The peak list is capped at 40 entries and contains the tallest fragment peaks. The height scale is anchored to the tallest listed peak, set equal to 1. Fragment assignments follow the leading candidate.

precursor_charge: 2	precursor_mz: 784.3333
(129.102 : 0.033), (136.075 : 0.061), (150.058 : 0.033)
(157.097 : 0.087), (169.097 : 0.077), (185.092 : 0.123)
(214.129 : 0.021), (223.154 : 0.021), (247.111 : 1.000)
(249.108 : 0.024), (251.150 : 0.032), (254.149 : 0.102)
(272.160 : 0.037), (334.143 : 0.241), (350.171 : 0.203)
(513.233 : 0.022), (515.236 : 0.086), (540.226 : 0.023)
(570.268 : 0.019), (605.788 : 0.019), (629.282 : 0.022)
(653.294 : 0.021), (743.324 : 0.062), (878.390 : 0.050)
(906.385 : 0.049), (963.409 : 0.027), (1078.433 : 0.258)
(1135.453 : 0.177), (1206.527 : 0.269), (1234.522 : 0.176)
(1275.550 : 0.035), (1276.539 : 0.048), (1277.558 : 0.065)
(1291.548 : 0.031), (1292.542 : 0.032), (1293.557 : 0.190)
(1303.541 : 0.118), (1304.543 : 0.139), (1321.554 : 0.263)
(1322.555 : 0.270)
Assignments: {"129.102": "internal GV-CO", "136.075": "Imm-Y", "150.058": "y1", "157.097": "internal GV", "185.092": "internal SP", "214.129": "b2", "247.111": "y2", "334.143": "y3", "515.236": "b4", "629.282": "b5", "743.324": "b6", "878.390": "a7", "906.385": "b7", "963.409": "b8", "1078.433": "b9", "1135.453": "b10", "1206.527": "a11", "1234.522": "b11", "1293.557": "a12", "1303.541": "b12-H2O", "1304.543": "b12-H2O 13C", "1321.554": "b12", "1322.555": "b12 13C"}
Call: GRWDNNYGDGVSPM
Estimated confidence: high, 99%
Mods: none
Molecular formula: C66H94N20O23S
Theoretical neutral mass: 1566.6521 Da
Precursor mass error: -0.1 ppm
Protein: Protein-glutamine gamma-glutamyltransferase 2 (TGM2, P21980)
Residues: 239-252
Organism: Homo sapiens

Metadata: Sample organism: Homo sapiens. Proteins were proteolysed with chymotrypsin. The instrument in this experiment was Orbitrap Eclipse; ions were fragmented by HCD.